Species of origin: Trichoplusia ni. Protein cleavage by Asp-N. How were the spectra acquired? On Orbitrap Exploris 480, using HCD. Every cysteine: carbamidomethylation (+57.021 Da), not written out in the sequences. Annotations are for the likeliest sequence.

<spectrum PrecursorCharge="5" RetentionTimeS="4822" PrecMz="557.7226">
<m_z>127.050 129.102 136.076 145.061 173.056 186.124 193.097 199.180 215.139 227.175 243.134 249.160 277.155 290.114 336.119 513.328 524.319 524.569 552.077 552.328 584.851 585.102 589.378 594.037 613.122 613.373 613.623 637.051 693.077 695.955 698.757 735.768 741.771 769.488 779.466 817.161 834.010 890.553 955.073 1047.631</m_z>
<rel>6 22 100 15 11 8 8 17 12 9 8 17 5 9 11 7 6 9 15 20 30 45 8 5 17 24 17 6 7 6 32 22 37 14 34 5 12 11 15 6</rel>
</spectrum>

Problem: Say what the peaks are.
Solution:
136.076 → Y immonium
741.771 → y18+++
779.466 → y19+++
698.757 → y17+++
129.102 → y1-H2O
249.160 → internal YI-CO
199.180 → internal IL-CO
955.073 → y15++
145.061 → a2
769.488 → y12++
215.139 → internal LE-CO
834.010 → y13++
336.119 → b3
890.553 → y14++
173.056 → b2
227.175 → internal IL
589.378 → y5
243.134 → internal LE
186.124 → internal GK
513.328 → y12+++
637.051 → y15+++
695.955 → y11++
1047.631 → y17++
817.161 → y20+++
277.155 → internal YI
594.037 → y14+++

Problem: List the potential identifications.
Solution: DGYILEGKELEFYLRKIKSKRAK
Reliability: 99%
Next best: n/a

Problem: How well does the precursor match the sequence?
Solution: Against the calculated m/z of 557.7212, the error is +2.5 ppm.